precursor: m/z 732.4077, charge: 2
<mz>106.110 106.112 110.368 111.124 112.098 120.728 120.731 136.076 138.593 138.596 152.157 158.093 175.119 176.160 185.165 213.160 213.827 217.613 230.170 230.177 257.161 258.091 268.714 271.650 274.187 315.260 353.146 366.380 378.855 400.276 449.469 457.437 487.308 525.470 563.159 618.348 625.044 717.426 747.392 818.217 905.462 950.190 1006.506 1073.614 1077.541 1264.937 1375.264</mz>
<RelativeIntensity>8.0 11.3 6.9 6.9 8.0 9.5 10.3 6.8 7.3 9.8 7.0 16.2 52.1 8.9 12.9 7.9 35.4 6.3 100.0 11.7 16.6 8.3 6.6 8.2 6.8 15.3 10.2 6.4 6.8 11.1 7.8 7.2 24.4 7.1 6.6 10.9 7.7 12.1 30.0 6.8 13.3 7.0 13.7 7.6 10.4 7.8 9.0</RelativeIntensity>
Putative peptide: [+229.1629]-LGSMETGTALVR [99%]
Chemical formula: C59[13C]4H111N16[15N]O20S; Calculated monoisotopic mass: 1462.8017 Da; Error: -0.6 ppm; Share of listed intensity explained: 53%; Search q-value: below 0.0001; From protein: Tripeptidyl-peptidase 2 (TppII, Q9V6K1); Position in protein: 395-406; Organism: Drosophila melanogaster; Precursor neutral mass: 1462.801 Da; Order not fixed by the main ion series: L1-G2, T6-G7
Peak identities: y1-NH3 = 158.093 | y1 = 175.119 | cleaved tag = 230.170 | y2-NH3 = 257.161 | y2 = 274.187 | a1 = 315.260 | b2 = 400.276 | b3 = 487.308 | b4 = 618.348 | y7 = 717.426 | b5 = 747.392 | b7 = 905.462 | b8 = 1006.506 | b9 = 1077.541

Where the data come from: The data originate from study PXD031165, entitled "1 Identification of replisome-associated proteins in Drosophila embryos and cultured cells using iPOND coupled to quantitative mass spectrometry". Biological source: Drosophila melanogaster. Experimental condition: material: whole embryos; time: 3-5 h after egg laying (post-MZT); extract: iPOND streptavidin pull-down of EdU-labelled nascent chromatin; multiplexed conditions: EdU pulse and thymidine chase replicates. Proteins were digested with trypsin. Fragmented using HCD.